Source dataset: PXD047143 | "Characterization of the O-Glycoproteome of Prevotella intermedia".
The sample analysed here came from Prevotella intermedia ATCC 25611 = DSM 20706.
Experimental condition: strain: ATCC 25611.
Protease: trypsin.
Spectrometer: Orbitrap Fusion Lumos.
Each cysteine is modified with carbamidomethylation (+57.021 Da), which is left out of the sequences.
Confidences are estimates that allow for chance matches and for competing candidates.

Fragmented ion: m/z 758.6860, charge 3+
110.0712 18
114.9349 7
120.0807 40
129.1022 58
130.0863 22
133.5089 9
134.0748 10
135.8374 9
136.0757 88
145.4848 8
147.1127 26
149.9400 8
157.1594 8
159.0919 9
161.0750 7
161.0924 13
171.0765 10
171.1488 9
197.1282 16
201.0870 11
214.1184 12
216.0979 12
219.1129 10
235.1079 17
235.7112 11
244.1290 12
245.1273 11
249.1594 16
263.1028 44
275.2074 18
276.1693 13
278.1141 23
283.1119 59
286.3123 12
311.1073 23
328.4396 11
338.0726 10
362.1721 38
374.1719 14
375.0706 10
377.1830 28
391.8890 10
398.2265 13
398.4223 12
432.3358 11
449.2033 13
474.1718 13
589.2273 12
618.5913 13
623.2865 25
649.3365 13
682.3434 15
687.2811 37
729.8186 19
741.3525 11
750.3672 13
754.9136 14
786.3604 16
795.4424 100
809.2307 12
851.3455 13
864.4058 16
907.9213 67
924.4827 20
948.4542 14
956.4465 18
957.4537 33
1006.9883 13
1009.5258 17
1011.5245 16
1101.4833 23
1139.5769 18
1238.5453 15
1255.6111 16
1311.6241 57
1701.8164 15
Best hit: M(ox)YYNVYIGDNTEPFEFKK [almost certain]
Monoisotopic mass: 2273.0351 Da
Intensity explained: 45%
Bond coverage: 9 of 17
Measured neutral mass: 2273.036 Da
Residues the ladder does not order: M1-Y2, N4-V5, Y6-I7, G8-D9, N10-T11, P13-F16
Fragment annotation: 120.0807 imm F | 129.1022 y1-H2O | 130.0863 y1-NH3 | 136.0757 imm Y | 147.1127 y1 | 275.2074 y2 | 283.1119 a2 | 311.1073 b2 | 374.1719 int EPF | 377.1830 int YNV | 398.2265 y6++ | 449.2033 int YIGD | 474.1718 b3 | 623.2865 b5-CH4SO | 649.3365 int PFEFK | 687.2811 b5 | 795.4424 y6 | 924.4827 y7 | 1139.5769 y9 | 1311.6241 y11